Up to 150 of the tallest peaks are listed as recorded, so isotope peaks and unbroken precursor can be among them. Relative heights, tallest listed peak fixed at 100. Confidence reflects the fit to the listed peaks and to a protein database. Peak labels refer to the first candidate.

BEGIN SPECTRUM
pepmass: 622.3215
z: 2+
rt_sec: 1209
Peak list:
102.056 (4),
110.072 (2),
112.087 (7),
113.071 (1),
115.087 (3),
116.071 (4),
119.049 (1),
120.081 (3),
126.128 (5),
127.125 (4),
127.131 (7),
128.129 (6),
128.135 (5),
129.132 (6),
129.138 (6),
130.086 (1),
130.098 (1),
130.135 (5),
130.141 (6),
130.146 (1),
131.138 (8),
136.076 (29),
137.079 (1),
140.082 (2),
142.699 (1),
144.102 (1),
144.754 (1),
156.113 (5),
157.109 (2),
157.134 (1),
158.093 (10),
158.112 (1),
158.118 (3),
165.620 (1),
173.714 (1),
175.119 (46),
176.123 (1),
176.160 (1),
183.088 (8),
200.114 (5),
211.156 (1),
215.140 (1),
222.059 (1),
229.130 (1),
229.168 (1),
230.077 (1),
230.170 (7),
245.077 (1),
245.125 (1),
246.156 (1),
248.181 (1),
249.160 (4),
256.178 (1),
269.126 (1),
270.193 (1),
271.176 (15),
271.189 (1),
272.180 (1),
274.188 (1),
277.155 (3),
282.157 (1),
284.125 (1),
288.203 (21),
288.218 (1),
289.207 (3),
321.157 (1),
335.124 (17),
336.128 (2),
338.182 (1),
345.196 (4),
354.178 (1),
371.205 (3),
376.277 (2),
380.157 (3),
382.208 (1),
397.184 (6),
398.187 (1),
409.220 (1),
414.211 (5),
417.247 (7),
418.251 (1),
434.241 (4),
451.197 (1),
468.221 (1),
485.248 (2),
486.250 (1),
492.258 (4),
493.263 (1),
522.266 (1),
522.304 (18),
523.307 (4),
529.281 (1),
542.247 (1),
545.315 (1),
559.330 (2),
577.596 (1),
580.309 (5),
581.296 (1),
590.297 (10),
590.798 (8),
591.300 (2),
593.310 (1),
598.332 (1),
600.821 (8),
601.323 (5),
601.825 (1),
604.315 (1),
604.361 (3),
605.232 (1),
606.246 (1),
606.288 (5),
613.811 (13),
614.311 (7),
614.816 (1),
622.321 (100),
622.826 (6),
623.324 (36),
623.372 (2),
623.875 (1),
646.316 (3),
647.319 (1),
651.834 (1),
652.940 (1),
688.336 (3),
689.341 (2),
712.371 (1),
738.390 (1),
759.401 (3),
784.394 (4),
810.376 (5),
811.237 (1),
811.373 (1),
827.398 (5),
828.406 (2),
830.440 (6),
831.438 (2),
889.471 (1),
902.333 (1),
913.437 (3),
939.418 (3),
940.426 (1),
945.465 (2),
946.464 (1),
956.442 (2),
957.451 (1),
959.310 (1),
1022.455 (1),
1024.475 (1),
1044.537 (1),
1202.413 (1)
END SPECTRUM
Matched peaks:
immonium E 102.056
immonium R-NH3 112.087
y1-H2O 157.109
y1-NH3 158.093
y1-H2O iso1 158.112
y1 175.119
y1 iso1 176.123
b1 200.114
int. ND 230.077
int. DE 245.077
y2-H2O 270.193
y2-NH3 271.176
a2 271.189
y2-NH3 iso1 272.180
b2-NH3 282.157
y2 288.203
y2 iso1 289.207
b3-NH3 397.184
b3-NH3 iso1 398.187
b3 414.211
y3 417.247
y3 iso1 418.251
b4-NH3 468.221
b4 485.248
b4 iso1 486.250
b5 598.332
parent-NH3 2+ 613.811
parent-NH3 2+ iso1 614.311
parent-NH3 2+ iso2 614.816
parent 2+ 622.321
parent 2+ iso1 622.826
y5 646.316
y5 iso1 647.319
b6 712.371
y6 759.401
b7-NH3 810.376
b7-NH3 iso1 811.373
b7 827.398
b7 iso1 828.406
y7 830.440
y7 iso1 831.438
b8-NH3 939.418
b8-NH3 iso1 940.426
y8 945.465
y8 iso1 946.464
b8 956.442
b8 iso1 957.451
y9 1044.537
First choice: (+43.01)-RVDALNDEIR [firm, 99%]
Modifications: carbamylation on the N-terminus
Monoisotopic mass: 1242.6317 Da
Error: -2.6 ppm
Intensity explained: 48%
Cleavages seen: 9 of 9
Protein's organism: Homo sapiens

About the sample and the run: Derived from Homo sapiens. Experimental condition: strain: U1810; material: lung cancer cell line cells; time: 32 h after transfection; method: TMT-10plex, HiRIEF, Q Exactive. Proteins were digested with trypsin. The spectra were recorded with HCD fragmentation.